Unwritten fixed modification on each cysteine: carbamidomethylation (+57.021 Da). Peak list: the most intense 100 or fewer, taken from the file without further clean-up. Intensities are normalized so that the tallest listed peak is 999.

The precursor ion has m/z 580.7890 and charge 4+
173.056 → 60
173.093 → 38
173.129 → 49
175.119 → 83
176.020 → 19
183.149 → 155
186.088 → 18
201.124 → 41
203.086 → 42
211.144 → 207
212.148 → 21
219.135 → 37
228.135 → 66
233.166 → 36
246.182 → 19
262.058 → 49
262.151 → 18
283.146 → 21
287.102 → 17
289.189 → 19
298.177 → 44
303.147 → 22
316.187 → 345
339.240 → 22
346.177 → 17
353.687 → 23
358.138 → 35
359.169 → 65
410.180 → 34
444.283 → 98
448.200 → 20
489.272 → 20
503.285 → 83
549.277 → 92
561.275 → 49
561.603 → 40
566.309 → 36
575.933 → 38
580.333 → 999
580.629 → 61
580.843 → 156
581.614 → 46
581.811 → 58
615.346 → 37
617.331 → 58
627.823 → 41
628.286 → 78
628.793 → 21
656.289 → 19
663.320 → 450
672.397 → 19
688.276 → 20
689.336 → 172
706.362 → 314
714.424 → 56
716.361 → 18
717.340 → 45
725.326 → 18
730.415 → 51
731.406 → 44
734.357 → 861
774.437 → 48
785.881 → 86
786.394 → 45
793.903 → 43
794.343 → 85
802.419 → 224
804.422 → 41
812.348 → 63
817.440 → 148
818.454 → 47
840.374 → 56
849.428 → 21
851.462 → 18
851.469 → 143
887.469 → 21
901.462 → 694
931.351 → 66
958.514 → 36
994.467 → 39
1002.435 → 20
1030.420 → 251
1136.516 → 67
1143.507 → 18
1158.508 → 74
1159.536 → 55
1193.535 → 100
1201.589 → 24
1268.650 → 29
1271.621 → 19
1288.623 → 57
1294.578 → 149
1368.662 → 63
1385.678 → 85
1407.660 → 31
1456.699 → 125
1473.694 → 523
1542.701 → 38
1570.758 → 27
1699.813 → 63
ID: YRTAGNAIGQSHYDENVKPLS (confidence 0.99)
Mods: none
Theoretical neutral mass: 2319.1244 Da
Bonds covered: 10 of 20
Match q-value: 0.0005
Protein match: ShKT domain-containing protein (NEMVEDRAFT_v1g221063, A7T1T5)
Residues: 214-234
Taxon: Nematostella vectensis
Observed mass: 2319.127 Da
Order not fixed by the main ion series: Y1-G5, G9-Q10, H12-Y13, D14-V17, L20-S21
Peak annotations: 173.093 int(TA), 183.149 int(PL-CO), 186.088 int(NA), 201.124 y2-H2O, 211.144 int(PL), 212.148 int(PL) isotope, 219.135 y2, 298.177 y3-H2O, 303.147 b2-NH3, 316.187 y3, 339.240 int(KPL), 359.169 b7-NH3^2+, 410.180 int(GQSH), 444.283 y4, 549.277 b5, 663.320 b6, 706.362 a7, 717.340 b7-NH3, 734.357 b7, 793.903 y14^2+, 901.462 y8, 994.467 b18-NH3^2+, 1201.589 y10, 1288.623 y11, 1473.694 y13

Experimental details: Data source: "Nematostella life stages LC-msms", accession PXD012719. Sample source (organism): Nematostella vectensis. Proteins were cut into peptides with trypsin. The instrument in this experiment was Q Exactive. Peaks come from MaxQuant's processed lists, in which most multiply charged fragments are given as 1+.